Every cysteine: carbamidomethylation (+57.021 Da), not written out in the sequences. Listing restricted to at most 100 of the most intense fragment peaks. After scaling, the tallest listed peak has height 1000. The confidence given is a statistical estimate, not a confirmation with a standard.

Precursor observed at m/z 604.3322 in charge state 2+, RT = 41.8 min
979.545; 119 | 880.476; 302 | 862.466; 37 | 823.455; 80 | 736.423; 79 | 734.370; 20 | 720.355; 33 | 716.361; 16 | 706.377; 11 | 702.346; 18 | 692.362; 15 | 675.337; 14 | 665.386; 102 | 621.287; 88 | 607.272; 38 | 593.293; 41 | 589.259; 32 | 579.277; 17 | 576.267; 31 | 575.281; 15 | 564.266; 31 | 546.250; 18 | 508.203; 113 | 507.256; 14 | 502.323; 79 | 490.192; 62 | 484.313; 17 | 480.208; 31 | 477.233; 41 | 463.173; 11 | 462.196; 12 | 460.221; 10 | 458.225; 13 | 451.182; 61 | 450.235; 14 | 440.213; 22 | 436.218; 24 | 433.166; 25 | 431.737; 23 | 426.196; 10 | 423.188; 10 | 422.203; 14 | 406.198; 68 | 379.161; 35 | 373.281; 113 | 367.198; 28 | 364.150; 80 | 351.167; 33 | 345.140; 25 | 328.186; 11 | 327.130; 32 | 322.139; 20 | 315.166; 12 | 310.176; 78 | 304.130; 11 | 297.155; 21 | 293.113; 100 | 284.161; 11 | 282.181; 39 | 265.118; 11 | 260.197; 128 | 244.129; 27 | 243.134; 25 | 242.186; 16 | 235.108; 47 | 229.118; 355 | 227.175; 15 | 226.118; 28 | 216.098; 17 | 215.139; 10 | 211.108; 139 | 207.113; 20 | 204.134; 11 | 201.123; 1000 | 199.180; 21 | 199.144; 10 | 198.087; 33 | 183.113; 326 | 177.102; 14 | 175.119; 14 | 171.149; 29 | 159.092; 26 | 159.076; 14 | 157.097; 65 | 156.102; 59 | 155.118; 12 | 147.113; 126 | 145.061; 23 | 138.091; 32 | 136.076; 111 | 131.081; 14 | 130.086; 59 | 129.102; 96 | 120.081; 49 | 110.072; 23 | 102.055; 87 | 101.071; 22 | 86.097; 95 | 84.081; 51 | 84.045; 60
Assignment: EVVGSAYEIIK, probability 99%
Chemical formula: C55H90N12O18
Calculated monoisotopic mass: 1206.6496 Da
Precursor mass error: +0.2 ppm
Species: Ovis aries
Residues the ladder does not order: E1-V2
Annotation:
147.113  y1
260.197  y2
373.281  y3
502.323  y4
665.386  y5
736.423  y6
823.455  y7
880.476  y8
979.545  y9
229.118  b2
328.186  b3
129.102  y1-H2O
130.086  y1-NH3
242.186  y2-H2O
484.313  y4-H2O
862.466  y8-H2O
431.737  y8-H2O++
211.108  b2-H2O
310.176  b3-H2O
367.198  b4-H2O
102.055  a1
201.123  a2
131.081  int SA-CO
145.061  int GS
157.097  int VG
159.076  int SA
171.149  int VV-CO
198.087  int GSA-H2O
199.144  int VV
199.180  int II-CO
207.113  int AY-CO
215.139  int EI-CO
216.098  int GSA
226.118  int VGS-H2O
227.175  int II
235.108  int AY
243.134  int EI
244.129  int VGS
265.118  int YE-CO
293.113  int YE
304.130  int SAY-H2O
315.166  int VGSA
322.139  int SAY
364.150  int AYE
379.161  int GSAY
406.198  int YEI
451.182  int SAYE
477.233  int AYEI
84.045  immonium E-H2O
84.081  immonium K-NH3
86.097  immonium L/I
136.076  immonium Y

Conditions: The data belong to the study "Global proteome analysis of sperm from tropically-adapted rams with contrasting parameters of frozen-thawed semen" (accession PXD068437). Source species: Ovis aries. Sample conditions: strain: hair sheep. Cleaved with trypsin. The mass spectrometer used for acquisition was Q Exactive Plus.